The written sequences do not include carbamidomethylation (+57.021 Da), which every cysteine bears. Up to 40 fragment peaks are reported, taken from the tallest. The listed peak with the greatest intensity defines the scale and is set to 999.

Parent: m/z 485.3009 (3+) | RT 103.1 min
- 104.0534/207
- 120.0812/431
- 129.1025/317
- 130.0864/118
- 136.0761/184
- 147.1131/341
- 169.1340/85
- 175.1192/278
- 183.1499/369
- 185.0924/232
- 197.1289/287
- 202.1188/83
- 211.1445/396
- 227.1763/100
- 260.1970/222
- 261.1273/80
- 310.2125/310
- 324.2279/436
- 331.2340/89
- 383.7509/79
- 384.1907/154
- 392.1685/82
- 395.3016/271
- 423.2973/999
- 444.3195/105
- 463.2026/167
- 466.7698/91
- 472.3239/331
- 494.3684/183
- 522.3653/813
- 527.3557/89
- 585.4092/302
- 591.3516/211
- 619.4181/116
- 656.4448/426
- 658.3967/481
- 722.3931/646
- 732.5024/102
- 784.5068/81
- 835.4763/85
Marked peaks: 147.1131: y1 +K | 260.1970: y2 +I | 331.2340: y3 +A | 444.3195: y4 +L | 591.3516: y5 +M[Oxidation] | 722.3931: y6 +M | 835.4763: y7 +I | 466.7698: y8++ +P | 197.1289: b2 +VP | 310.2125: b3 +I | 423.2973: b4 +I | 522.3653: b5 +V | 619.4181: b6 +P | 732.5024: b7 +I | 129.1025: y1-H2O | 130.0864: y1-NH3 | 527.3557: y5-CH4SO | 658.3967: y6-CH4SO | 169.1340: a2 | 395.3016: a4 | 494.3684: a5 | 183.1499: internal-PI-CO | 211.1445: internal-PI | 227.1763: internal-II | 261.1273: internal-M[Oxidation]L | 324.2279: internal-PII | 392.1685: internal-IMM[Oxidation] | 463.2026: internal-MM[Oxidation]LA | 104.0534: imm M
Interpretation: VPIIVPIMM[Oxidation]LAIK
ID confidence: almost certain
Elemental formula: C69H124N14O15S2 | Precursor error: -0.2 ppm | Matched intensity: 75% | Observed mass: 1452.881 Da | Order not shown by the fragments: V1-P2

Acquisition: This sample is of Homo sapiens origin. Sample conditions: material: kidney tissue; method: LC-MS/MS, Q Exactive HF. The digesting enzyme was trypsin. Note that fragmentation was by HCD.